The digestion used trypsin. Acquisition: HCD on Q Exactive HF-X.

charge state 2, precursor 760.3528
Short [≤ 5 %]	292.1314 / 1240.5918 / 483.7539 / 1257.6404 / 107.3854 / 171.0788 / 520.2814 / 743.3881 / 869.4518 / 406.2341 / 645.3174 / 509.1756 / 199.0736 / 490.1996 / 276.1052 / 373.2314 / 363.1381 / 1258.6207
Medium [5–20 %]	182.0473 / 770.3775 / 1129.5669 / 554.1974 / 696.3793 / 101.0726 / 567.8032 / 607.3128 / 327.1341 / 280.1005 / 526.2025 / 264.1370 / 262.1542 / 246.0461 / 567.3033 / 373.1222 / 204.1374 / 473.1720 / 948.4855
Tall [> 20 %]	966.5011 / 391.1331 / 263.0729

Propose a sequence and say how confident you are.
DM[+15.9949]QYPVYSNTTGK (almost certain, 99%)

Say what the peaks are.
y2 204.1374
y4 406.2341
y5 520.2814
y6 607.3128
y7 770.3775
y8 869.4518
y9 966.5011
y9 2+ 483.7539
y10 1129.5669
b2 263.0729
b3 391.1331
b4 554.1974
y9-H2O 948.4855
y11-NH3 1240.5918
b2-CH4SO 199.0736
b3-CH4SO 327.1341
b3-H2O 373.1222
b4-CH4SO 490.1996
a3 363.1381
a4 526.2025
int. QY-CO 264.1370
int. M[+15.9949]Q 276.1052
int. QY 292.1314
immonium Q 101.0726

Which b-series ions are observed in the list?
b2, b3 and b4.